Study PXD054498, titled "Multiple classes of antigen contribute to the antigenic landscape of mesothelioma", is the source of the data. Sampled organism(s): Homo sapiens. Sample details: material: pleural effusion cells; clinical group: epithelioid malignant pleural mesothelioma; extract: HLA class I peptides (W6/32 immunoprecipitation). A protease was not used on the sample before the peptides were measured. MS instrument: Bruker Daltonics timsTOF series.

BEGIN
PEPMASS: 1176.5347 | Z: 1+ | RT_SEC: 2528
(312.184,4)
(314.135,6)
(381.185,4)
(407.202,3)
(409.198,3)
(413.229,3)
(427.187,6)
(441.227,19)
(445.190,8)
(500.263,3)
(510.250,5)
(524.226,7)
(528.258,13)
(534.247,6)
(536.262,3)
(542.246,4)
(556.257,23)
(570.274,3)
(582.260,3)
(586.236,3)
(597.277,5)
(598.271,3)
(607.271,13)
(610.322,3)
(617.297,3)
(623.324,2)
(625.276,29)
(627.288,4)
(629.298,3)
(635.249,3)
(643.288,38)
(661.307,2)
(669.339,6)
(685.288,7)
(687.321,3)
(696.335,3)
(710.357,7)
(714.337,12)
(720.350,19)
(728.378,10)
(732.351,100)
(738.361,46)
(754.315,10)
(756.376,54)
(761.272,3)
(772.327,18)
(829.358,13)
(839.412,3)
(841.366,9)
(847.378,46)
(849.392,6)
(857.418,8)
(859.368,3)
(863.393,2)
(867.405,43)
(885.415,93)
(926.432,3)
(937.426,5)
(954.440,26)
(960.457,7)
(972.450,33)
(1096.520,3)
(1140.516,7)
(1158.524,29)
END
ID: ESIDPTLESW
Estimated confidence: 99%
Other possibilities: none in contention
PTMs: none
Chemical formula: C52H77N11O20
Calculated mass: 1175.5346 Da
Mass error: -6.1 ppm
Bond coverage: 8 of 9
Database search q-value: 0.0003
Species: Homo sapiens
Observed mass: 1175.527 Da
Order not shown by the fragments: E1-S2
Peak annotations:
314.14,internal DPT
441.23,internal PTLE
445.19,b4
524.23,b5-H2O
528.26,internal PTLES
534.25,y4
542.25,b5
617.30,y5-H2O
625.28,b6-H2O
643.29,b6
714.34,y6-H2O
728.38,a7
732.35,y6
738.36,b7-H2O
756.38,b7
829.36,y7-H2O
847.38,y7
857.42,a8
867.41,b8-H2O
885.42,b8
954.44,b9-H2O
960.46,y8
972.45,b9
1158.52,p-H2O